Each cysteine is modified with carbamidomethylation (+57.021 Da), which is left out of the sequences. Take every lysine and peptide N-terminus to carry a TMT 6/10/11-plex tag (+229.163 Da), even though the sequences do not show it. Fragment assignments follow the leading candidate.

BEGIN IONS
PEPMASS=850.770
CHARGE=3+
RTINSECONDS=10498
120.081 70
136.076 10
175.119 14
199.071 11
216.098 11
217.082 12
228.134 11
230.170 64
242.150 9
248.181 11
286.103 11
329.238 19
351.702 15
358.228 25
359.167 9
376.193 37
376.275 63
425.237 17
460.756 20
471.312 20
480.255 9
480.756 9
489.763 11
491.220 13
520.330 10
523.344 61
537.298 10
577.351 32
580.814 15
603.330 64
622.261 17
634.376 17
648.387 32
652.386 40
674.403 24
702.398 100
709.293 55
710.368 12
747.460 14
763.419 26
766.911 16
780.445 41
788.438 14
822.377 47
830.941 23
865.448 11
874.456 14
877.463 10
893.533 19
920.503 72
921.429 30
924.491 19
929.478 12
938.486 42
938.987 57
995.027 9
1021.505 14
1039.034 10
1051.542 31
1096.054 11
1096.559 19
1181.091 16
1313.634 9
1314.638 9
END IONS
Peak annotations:
376.275 → y1
523.344 → y2
652.386 → y3
780.445 → y4
893.533 → y5
603.330 → b4
702.398 → b5
920.503 → b7
1051.542 → b8
1313.634 → b10
634.376 → y3-H2O
763.419 → y4-NH3
674.403 → a5
120.081 → imm F
230.170 → cleaved tag
1314.638 → b10 M+1
Candidates, best first:
* ATSNVFAMFDQ(+0.98)SQIQEFK (low)
* ATSNVFAMFDQSQ(+0.98)IQEFK (very low)
* ATSNVFAMFDQSQIQEFK with an M+1 precursor (very low)
Neutral mass: 2549.288 Da

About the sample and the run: Origin (species): Homo sapiens. Sample details: material: lung tissue; clinical group: never-smoker lung adenocarcinoma without EGFR or ALK alteration; extract: tryptic peptides, high-pH reversed-phase fraction, global proteome; fraction: 24. Proteolysis: trypsin. Recorded with HCD fragmentation (instrument: Q Exactive).